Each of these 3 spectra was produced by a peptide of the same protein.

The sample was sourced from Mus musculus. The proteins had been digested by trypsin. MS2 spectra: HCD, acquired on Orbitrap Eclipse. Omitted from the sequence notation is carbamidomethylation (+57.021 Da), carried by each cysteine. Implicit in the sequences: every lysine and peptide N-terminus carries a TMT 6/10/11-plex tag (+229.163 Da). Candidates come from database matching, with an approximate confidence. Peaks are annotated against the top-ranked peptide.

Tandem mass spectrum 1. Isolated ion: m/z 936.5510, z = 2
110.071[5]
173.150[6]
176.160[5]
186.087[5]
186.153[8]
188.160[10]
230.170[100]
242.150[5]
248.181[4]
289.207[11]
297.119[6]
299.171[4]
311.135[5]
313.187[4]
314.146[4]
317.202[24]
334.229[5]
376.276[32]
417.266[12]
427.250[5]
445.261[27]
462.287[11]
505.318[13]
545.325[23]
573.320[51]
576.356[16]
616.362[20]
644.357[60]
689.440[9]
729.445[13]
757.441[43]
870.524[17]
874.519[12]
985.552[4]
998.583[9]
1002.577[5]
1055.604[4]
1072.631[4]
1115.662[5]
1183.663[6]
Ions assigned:
ion	m/z
y1 +K	376.28
y2 +E	505.32
y3 +A	576.36
y4 +L	689.44
y6 +GQ	874.52
y7 +Q	1002.58
y8 +L	1115.66
b1 +S	317.20
b2 +Q	445.26
b3 +Q	573.32
b4 +A	644.36
b5 +L	757.44
b6 +L	870.52
b7 +Q	998.58
b8 +G	1055.60
b9 +Q	1183.66
y7-17	985.55
b2-18	427.25
a1	289.21
a2	417.27
a3	545.33
a4	616.36
a5	729.45
internal QG	186.09
internal LQ	242.15
internal LQG	299.17
internal QAL	313.19
internal QGQ	314.15
whole tag	230.17
Plausible peptides:
* SQQALLQGQLAEK (high, 99%)

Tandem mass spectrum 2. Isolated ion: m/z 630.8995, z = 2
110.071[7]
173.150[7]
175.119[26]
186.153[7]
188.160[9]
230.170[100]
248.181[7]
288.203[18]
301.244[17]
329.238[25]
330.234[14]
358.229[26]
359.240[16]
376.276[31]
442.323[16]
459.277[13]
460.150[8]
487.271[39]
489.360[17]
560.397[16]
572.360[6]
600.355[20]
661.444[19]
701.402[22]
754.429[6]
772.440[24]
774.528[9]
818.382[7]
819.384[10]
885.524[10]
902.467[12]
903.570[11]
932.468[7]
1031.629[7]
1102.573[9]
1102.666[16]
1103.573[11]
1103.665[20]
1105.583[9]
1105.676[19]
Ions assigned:
ion	m/z
y1 +K	376.28
y2 +L	489.36
y3 +A	560.40
y4 +T	661.44
y5 +L	774.53
y6 +E	903.57
b1 +Q	358.23
b2 +E	487.27
b3 +L	600.36
b4 +T	701.40
b5 +A	772.44
b6 +L	885.52
b5-18	754.43
a1	330.23
a2	459.28
a3	572.36
whole tag	230.17
Plausible peptides:
* QELTALK (high, 99%)

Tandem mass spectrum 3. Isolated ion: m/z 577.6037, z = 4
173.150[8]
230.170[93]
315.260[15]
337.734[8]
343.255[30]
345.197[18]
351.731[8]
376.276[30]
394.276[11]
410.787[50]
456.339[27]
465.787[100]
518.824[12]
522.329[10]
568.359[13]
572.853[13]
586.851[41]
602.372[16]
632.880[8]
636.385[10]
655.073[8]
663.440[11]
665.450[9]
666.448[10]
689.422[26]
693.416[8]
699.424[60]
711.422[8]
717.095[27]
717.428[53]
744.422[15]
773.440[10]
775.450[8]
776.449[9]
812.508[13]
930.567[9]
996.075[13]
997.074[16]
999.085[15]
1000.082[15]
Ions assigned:
ion	m/z
y1 +K	376.28
y3^2 +SK	410.79
y5^2 +TD	518.82
y6^2 +V	568.36
y7^2 +E	632.88
y8^2 +L	689.42
y11^3 +KLD	655.07
b1 +D	345.20
b2^2 +K	351.73
b4 +LD	930.57
b4^2	465.79
b5^2 +L	522.33
b6^2 +E	586.85
b7^2 +V	636.39
b9^2 +TD	744.42
whole tag	230.17
Plausible peptides:
* DKLDLEVTDSKK (high, 99%)

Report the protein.
General vesicular transport factor p115 (Uso1, Q9Z1Z0).

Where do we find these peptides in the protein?
SQQALLQGQLAEK (744-756), QELTALK (792-798), DKLDLEVTDSKK (893-904).

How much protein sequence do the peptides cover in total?
Sequence coverage is 3% (32 of 959 residues).